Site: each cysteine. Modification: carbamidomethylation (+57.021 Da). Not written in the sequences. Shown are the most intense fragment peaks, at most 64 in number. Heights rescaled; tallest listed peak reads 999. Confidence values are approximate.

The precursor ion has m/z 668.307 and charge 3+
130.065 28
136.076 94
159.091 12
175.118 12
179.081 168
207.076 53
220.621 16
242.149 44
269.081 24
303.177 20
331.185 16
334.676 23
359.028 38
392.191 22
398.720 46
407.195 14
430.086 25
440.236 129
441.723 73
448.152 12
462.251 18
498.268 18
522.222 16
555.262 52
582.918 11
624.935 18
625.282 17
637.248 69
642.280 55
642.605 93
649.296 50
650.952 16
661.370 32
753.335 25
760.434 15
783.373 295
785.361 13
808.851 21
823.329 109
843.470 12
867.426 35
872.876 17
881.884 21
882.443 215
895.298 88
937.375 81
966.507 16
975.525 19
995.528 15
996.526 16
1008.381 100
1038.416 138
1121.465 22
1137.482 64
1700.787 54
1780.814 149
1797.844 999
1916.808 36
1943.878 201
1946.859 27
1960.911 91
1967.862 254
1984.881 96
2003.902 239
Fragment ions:
175.118 y1 +R
303.177 y2 +Q
440.236 y3 +H
220.621 y3²⁺
555.262 y4 +D
334.676 y5²⁺ +L
783.373 y6 +D
392.191 y6²⁺
882.443 y7 +V
441.723 y7²⁺
995.528 y8 +L
498.268 y8²⁺
242.149 b2 +LQ
895.298 b7
1008.381 b8 +L
1121.465 b9 +L
872.876 y14-NH3²⁺
996.526 y8+i
Rank 1: LQQELDDLLVDLDHQR with an iron(III) ion in place of three protons (+52.911 Da) (unlocalised), 0.90
Source protein: Myosin-9 (Myh9, Q8VDD5)
Residues: 1418-1433
Species: Mus musculus
Measured neutral mass: 2001.899 Da

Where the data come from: The specimen is from Mus musculus. Experimental condition: material: CD4+ effector T cells; extract: Strep-Tactin affinity purification of PD-1 complexes. The protease used was trypsin. MS/MS acquired on Orbitrap Fusion Lumos. Processing: isotope clusters collapsed and converted to charge 1; other peaks left as measured.